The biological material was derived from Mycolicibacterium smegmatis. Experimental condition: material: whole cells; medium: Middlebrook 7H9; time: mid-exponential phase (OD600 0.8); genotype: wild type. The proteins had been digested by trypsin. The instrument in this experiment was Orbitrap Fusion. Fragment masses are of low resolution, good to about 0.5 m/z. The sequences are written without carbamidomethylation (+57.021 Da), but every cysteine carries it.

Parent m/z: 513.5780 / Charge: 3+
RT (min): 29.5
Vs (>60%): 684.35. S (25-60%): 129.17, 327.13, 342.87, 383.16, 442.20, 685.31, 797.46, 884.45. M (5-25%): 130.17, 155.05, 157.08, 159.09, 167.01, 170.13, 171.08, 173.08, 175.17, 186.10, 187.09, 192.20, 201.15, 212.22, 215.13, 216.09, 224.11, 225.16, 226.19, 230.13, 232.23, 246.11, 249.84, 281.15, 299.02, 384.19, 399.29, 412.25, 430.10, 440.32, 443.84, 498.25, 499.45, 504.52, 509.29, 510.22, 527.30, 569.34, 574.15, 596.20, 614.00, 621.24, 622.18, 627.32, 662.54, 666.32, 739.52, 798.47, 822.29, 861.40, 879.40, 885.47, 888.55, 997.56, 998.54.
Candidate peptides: {"GASPGGDLSIGEDHAR": 0.99}
Mods: none | Chemical formula: C62H99N21O25 | Monoisotopic mass: 1537.7121 Da | Explained intensity: 56% | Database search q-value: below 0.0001 | Taxon: Mycolicibacterium smegmatis
Fragment annotation:
  175.17 y1
  246.11 y2
  383.16 y3
  192.20 y3++
  498.25 y4
  249.84 y4++
  627.32 y5
  684.35 y6
  342.87 y6++
  797.46 y7
  884.45 y8
  997.56 y9
  614.00 y12++
  662.54 y13++
  442.20 y13+++
  129.17 b2
  216.09 b3
  666.32 y6-H2O
  157.08 y1-H2O or b4++
  399.29 y7++ or a6
  384.19 y3 isotope
  685.31 y6 isotope
  798.47 y7 isotope
  885.47 y8 isotope